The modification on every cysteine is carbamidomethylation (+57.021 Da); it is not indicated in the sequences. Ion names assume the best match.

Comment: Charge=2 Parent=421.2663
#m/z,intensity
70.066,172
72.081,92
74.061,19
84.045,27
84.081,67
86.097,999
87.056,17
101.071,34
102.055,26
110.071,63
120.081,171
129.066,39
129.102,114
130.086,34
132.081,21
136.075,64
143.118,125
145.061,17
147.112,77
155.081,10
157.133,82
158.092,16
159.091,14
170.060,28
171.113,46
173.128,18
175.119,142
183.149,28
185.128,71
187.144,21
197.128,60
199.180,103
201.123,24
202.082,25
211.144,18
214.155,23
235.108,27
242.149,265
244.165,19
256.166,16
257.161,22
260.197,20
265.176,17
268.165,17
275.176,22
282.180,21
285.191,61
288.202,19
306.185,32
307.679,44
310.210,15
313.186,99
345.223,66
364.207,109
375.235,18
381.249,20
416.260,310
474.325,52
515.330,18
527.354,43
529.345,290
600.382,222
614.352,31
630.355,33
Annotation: imm(V) = 72.081; imm(L/I) = 86.097; a2 = 101.071; b2 = 129.066; internal-GL-CO = 143.118; internal-LA-CO = 157.133; y1-NH3 = 158.092; internal-GL = 171.113; y1 = 175.119; internal-LA = 185.128; a3 = 214.155; b3 = 242.149; internal-AIA = 256.166; y2-NH3 = 257.161; y5(2+) = 265.176; a4 = 285.191; b4 = 313.186; y3 = 345.223; y4 = 416.260; y5 = 529.345; y6 = 600.382
Proposed peptide: AGLAIAAVR 99%
Elemental formula: C37H68N12O10
Calculated mass: 840.5181 Da
Protein match: Small ubiquitin-related modifier (100113961, A0A7M7G4Z4)
Location: 47-55
Taxon: Nasonia vitripennis
Order not fixed by the main ion series: A1-G2, A7-V8

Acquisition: The sample under study is from Nasonia vitripennis. The peptides result from digestion with trypsin. Tandem mass spectra were obtained on Q Exactive HF.